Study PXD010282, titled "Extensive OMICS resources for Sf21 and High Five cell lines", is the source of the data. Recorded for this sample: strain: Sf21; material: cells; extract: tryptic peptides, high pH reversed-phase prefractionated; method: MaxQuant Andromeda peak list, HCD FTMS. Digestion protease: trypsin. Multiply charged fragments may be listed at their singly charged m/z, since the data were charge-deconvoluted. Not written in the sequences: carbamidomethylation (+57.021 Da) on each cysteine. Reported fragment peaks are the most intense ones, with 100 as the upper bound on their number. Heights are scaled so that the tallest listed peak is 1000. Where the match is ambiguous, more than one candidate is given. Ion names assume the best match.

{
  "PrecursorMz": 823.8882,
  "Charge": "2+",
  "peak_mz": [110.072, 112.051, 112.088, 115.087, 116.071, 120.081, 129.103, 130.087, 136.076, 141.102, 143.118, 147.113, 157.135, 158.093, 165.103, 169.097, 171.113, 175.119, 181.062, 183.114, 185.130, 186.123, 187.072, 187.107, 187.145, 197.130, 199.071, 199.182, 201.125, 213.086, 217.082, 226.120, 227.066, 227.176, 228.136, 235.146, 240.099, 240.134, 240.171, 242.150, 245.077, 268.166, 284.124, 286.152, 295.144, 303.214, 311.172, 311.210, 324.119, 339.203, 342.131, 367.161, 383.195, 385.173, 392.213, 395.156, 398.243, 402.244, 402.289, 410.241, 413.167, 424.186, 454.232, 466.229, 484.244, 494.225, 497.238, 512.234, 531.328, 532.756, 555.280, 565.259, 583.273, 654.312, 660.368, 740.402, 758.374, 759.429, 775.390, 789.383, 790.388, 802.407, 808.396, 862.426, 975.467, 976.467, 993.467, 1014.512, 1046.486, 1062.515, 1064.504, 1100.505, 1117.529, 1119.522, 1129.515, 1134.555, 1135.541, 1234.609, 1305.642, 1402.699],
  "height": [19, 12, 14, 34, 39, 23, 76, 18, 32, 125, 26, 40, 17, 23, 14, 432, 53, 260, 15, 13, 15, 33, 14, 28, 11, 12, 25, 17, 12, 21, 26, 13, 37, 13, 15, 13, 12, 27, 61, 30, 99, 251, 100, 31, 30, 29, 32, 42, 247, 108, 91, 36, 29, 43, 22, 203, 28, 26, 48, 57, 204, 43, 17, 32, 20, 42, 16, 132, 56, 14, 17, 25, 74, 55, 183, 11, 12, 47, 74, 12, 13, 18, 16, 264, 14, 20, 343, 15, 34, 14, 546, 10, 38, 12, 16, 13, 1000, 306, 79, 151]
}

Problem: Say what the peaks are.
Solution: y1 +R 175.12 | y2 +K 303.21 | y4 +EV 531.33 | y5 +E 660.37 | y6 +D 775.39 | y7 +S 862.43 | y8 +M 993.47 | y8++ 497.24 | y9 +A 1064.50 | y9++ 532.76 | y10 +A 1135.54 | y11 +V 1234.61 | y12 +A 1305.64 | y13 +P 1402.70 | b2 +ED 245.08 | b3 +P 342.13 | b4 +A 413.17 | b5 +V 512.23 | b6 +A 583.27 | b7 +A 654.31 | y1-NH3 158.09 | y6-NH3 758.37 | y9-H2O 1046.49 | y10-H2O 1117.53 | b2-H2O 227.07 | b3-H2O 324.12 | b4-H2O 395.16 | b5-H2O 494.23 | b6-H2O 565.26 | a2 217.08 | a4 385.17 | a5 484.24 | a6 555.28 | int(PA-CO) 141.10 | int(AV-CO) 143.12 | int(PA) 169.10 | int(AV) 171.11 | int(DP) 213.09 | int(AVA) 242.15 | int(PAV) 268.17 | int(DPA) 284.12 | int(PAVA) 339.20 | int(DPAV) 383.20 | int(PAVAA) 410.24 | imm(R-NH3) 112.09

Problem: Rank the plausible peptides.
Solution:
* EDPAVAAMSDEEVKR | 99%

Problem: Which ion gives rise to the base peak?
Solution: Assignment for m/z 1135.541: y10, i.e. the last 10 residues (AAMSDEEVKR), charge 1+.